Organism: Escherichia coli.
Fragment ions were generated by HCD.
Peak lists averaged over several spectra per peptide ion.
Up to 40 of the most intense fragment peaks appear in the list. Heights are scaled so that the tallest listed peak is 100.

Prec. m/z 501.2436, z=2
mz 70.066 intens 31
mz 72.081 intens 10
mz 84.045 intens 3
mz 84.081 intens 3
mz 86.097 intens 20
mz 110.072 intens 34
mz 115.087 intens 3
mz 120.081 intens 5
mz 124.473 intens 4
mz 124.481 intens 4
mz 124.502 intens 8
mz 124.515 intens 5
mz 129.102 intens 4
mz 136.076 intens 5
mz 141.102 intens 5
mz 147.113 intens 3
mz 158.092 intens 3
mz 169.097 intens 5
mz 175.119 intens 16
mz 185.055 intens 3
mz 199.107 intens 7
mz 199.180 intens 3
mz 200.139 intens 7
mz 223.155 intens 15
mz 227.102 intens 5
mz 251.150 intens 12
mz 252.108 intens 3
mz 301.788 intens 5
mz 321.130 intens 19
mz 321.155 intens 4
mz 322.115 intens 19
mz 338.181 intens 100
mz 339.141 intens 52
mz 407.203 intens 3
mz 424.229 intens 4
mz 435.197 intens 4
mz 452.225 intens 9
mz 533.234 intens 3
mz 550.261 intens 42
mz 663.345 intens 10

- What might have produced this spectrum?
  SNHIPDYR
Chance of being right: 99%

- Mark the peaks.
  338.181 = y2, 339.141 = b3, 550.261 = y4, 110.072 = Imm-H, 70.066 = Imm-P, 86.097 = Imm-L/I, 321.130 = b3-H2O, 322.115 = b3-NH3, 175.119 = y1, 223.155 = int. HI-CO, 251.150 = int. HI, 663.345 = y5, 452.225 = b4, 136.076 = Imm-Y, 321.155 = y2-NH3, 435.197 = b4-NH3, 424.229 = a4, 533.234 = y4-NH3, 158.092 = y1-NH3, 252.108 = int. NH, 185.055 = b2-NH3

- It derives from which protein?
  Probable hydrolase YcaC (ycaC, P21367), residues 188 to 195.

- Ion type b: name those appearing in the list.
  b3 and b4.

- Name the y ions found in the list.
  y1, y2, y4 and y5.

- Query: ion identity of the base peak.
  The signal at m/z 338.181 corresponds to y2, namely the last 2 residues (YR), charge 1+.